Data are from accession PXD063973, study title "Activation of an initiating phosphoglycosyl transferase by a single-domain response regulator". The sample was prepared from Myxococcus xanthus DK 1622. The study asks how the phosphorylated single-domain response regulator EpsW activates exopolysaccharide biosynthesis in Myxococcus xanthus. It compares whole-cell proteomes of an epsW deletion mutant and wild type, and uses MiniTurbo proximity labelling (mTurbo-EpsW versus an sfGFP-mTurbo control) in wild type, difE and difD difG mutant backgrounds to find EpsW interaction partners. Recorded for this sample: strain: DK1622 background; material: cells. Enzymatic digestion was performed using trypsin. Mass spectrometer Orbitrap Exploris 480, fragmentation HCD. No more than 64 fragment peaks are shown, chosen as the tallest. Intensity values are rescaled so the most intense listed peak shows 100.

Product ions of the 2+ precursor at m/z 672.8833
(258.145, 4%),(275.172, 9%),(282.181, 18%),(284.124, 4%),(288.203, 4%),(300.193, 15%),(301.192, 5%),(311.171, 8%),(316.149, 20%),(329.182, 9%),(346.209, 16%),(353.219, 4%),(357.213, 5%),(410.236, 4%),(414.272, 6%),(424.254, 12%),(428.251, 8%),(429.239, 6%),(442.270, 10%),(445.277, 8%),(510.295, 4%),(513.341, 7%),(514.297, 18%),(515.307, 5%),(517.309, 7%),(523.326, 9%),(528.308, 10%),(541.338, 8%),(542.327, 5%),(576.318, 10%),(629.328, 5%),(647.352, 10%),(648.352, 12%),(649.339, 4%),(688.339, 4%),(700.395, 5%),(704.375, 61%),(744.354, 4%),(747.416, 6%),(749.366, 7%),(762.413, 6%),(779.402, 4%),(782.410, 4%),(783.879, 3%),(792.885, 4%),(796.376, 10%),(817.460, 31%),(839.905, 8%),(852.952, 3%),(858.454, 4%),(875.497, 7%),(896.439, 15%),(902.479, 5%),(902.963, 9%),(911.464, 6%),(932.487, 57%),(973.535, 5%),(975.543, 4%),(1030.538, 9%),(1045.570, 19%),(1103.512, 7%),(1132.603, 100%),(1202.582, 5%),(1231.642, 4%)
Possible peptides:
  LVSLDLGAMVAGAK - 99%
Modifications: none
Bonds covered: 10 of 13
From protein: Chaperone protein ClpB (clpB, A0A7Y4IJ11)
Protein positions: 236-249
Protein's organism: Myxococcus xanthus
Order not fixed by the main ion series: L1-V2, G12-K14
Labelled peaks:
(258.145, 4%) y3-NH3,(275.172, 9%) y3,(282.181, 18%) b3-H2O,(284.124, 4%) unknown,(288.203, 4%) unknown,(300.193, 15%) b3,(301.192, 5%) unknown,(311.171, 8%) unknown,(316.149, 20%) internal SLD,(329.182, 9%) y4-NH3,(346.209, 16%) y4,(353.219, 4%) unknown,(357.213, 5%) unknown,(410.236, 4%) unknown,(414.272, 6%) unknown,(424.254, 12%) unknown,(428.251, 8%) y5-NH3,(429.239, 6%) unknown,(442.270, 10%) unknown,(445.277, 8%) y5,(510.295, 4%) b5-H2O,(513.341, 7%) unknown,(514.297, 18%) unknown,(515.307, 5%) unknown,(517.309, 7%) unknown,(523.326, 9%) unknown,(528.308, 10%) b5,(541.338, 8%) unknown,(542.327, 5%) unknown,(576.318, 10%) y6,(629.328, 5%) unknown,(647.352, 10%) y7,(648.352, 12%) unknown,(649.339, 4%) unknown,(688.339, 4%) unknown,(700.395, 5%) unknown,(704.375, 61%) y8,(744.354, 4%) unknown,(747.416, 6%) unknown,(749.366, 7%) unknown,(762.413, 6%) unknown,(779.402, 4%) unknown,(782.410, 4%) unknown,(783.879, 3%) unknown,(792.885, 4%) unknown,(796.376, 10%) unknown,(817.460, 31%) y9,(839.905, 8%) unknown,(852.952, 3%) unknown,(858.454, 4%) unknown,(875.497, 7%) unknown,(896.439, 15%) unknown,(902.479, 5%) unknown,(902.963, 9%) unknown,(911.464, 6%) unknown,(932.487, 57%) y10,(973.535, 5%) unknown,(975.543, 4%) unknown,(1030.538, 9%) unknown,(1045.570, 19%) y11,(1103.512, 7%) unknown,(1132.603, 100%) y12,(1202.582, 5%) unknown,(1231.642, 4%) unknown
Probable co-eluting peptide: TGGRPELAEKEEAEISILQNYLPK, charge 4, m/z 672.11; its peaks: y6 762.413, b8 782.410, y7 875.497, b9 911.464